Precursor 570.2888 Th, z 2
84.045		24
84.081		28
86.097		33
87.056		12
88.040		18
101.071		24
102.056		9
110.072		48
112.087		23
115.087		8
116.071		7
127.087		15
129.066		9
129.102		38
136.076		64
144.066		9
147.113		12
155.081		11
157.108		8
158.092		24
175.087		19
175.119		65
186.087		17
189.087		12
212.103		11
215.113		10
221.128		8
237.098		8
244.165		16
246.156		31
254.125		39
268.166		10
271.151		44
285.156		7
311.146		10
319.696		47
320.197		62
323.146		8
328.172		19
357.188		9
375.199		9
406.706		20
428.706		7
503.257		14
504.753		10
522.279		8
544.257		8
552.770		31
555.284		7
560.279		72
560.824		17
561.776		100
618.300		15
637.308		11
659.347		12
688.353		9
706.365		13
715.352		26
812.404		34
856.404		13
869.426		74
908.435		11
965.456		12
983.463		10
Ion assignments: [(175.119, "y1 +R"), (618.300, "y5"), (715.352, "y6 +P"), (812.404, "y7 +P"), (406.706, "y7^2+"), (869.426, "y8 +G"), (271.151, "b2 +NR"), (328.172, "b3 +G"), (522.279, "b5 +PP"), (706.365, "b7 +PS"), (908.435, "b8 +W(ox)"), (965.456, "b9 +G"), (157.108, "y1-H2O"), (158.092, "y1-NH3"), (215.113, "y2-NH3"), (504.753, "y9-NH3^2+"), (254.125, "b2-NH3"), (311.146, "b3-NH3"), (688.353, "b7-H2O"), (87.056, "a1"), (561.776, "p-NH3^2+"), (112.087, "immonium R-NH3")]
Best candidate: NRGPPPSW(ox)GR
Confidence in the match: fairly high, 90%
Mods: oxidation on W8
Elemental formula: C49H74N18O14
Calculated monoisotopic mass: 1138.5632 Da
Share of listed intensity explained: 41%
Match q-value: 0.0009
Protein match: Serine/arginine-rich splicing factor 3 (SRSF3, P84103)
Protein positions: 89-98
Neutral mass: 1138.563 Da
Order not shown by the fragments: N1-R2, P6-S7

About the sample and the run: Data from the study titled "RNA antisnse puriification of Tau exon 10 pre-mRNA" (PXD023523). Sampled organism(s): Homo sapiens. Sample conditions: strain: SH-SY5Y; material: cells; genotype: stably expressing Tau minigene; treatment: GAPDH mRNA probe pull-down (control); extract: RNA antisense purification after UV crosslinking. Protease for the digest: trypsin. Fragmentation was carried out by HCD, with Q Exactive HF as the instrument.